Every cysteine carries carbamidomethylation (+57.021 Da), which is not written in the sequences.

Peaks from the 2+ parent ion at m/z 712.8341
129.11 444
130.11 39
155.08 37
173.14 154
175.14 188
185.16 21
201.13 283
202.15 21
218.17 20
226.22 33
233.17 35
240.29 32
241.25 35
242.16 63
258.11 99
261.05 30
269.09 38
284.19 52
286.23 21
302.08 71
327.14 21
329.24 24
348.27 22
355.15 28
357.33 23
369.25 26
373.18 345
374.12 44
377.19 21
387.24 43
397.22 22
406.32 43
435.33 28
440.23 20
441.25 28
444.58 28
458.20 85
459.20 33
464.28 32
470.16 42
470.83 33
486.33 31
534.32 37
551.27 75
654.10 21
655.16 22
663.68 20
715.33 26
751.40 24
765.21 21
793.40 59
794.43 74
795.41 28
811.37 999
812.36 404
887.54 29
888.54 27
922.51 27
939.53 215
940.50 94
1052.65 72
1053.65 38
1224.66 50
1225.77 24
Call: AEGDIKPYSSSDR
Assignment confidence: 0.99
Molecular formula: C59H93N17O24 | Precursor mass error: -3.0 ppm | Explained intensity: 70% | Cleavages seen: 9 of 12 | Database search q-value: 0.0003 | Protein: Alpha-tubulin N-acetyltransferase 1 (Atat1, Q6MG11) | Position in protein: 228-240 | Organism: Rattus norvegicus | Observed mass: 1423.654 Da | Order not shown by the fragments: A1-E2, P7-Y8, S11-D12
Peak assignments: 173.14 a2, 175.14 y1, 201.13 b2, 240.29 b3-H2O, 258.11 b3, 355.15 b4-H2O, 373.18 b4, 374.12 b4 isotope, 377.19 y3, 406.32 y7 2+, 458.20 a5, 464.28 y4, 486.33 b5, 534.32 y5-NH3, 551.27 y5, 793.40 y7-H2O, 794.43 y7-NH3, 795.41 y7-NH3 isotope, 811.37 y7, 812.36 y7 isotope, 922.51 y8-NH3, 939.53 y8, 940.50 y8 isotope, 1052.65 y9, 1053.65 y9 isotope, 1224.66 y11, 1225.77 y11 isotope

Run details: organism=Rattus norvegicus. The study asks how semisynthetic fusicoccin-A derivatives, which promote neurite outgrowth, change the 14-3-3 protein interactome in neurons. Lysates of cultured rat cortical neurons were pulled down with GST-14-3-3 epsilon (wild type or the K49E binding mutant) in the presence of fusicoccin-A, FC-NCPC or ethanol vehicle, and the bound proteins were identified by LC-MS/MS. The sample: material: cortical neuron lysate; time: 7 days in vitro; extract: GST-14-3-3 epsilon pull-down. Proteins were subjected to digestion with trypsin. Which instrument? Orbitrap Fusion. Fragment m/z values are accurate only to about 0.5.